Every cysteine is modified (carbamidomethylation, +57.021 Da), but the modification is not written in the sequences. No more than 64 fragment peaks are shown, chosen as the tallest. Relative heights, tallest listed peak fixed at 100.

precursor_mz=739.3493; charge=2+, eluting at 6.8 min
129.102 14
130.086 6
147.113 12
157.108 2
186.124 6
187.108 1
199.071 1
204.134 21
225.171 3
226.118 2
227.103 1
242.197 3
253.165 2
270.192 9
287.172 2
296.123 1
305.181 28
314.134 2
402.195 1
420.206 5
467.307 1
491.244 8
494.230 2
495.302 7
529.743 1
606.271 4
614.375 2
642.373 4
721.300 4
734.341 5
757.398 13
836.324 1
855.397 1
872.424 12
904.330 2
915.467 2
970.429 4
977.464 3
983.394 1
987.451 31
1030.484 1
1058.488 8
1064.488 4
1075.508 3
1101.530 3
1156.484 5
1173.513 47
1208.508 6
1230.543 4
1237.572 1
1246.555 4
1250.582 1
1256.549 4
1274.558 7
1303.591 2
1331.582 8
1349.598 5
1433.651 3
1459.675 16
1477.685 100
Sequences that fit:
  RLPQFDDDADTGK: high, 99%
Mods: none
Formula: C62H96N18O24
Theoretical neutral mass: 1476.6845 Da
Precursor mass error: -0.3 ppm
Intensity explained: 85%
Bond coverage: 10 of 12
Precursor neutral mass: 1476.684 Da
Peak annotations: 1477.69 prec | 1173.51 b10 | 987.45 b8 | 305.18 y3 | 204.13 y2 | 129.10 y1-H2O | 757.40 b6 | 872.42 b7 | 147.11 y1 | 270.19 b2 | 491.24 y5 | 1331.58 b12 | 1058.49 b9 | 495.30 b4 | 1274.56 b11 | 1208.51 y11 | 130.09 y1-NH3 | 186.12 y2-H2O | 1156.48 b10-NH3 | 420.21 y4 | 721.30 y7 | 970.43 b8-NH3 | 606.27 y6 | 1256.55 b11-H2O | 642.37 b5 | 242.20 a2 | 1303.59 a12 | 287.17 y3-H2O | 614.38 a5 | 226.12 internal-PQ | 253.17 b2-NH3 | 494.23 b8^2 | 187.11 y2-NH3 | 467.31 a4 | 983.39 y9 | 855.40 b7-NH3 | 836.32 y8 | 529.74 b9^2 | 402.20 y4-H2O

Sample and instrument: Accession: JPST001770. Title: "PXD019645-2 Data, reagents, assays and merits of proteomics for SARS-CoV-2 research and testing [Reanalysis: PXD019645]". For digestion, trypsin was used. Source instrument: Orbitrap Fusion Lumos.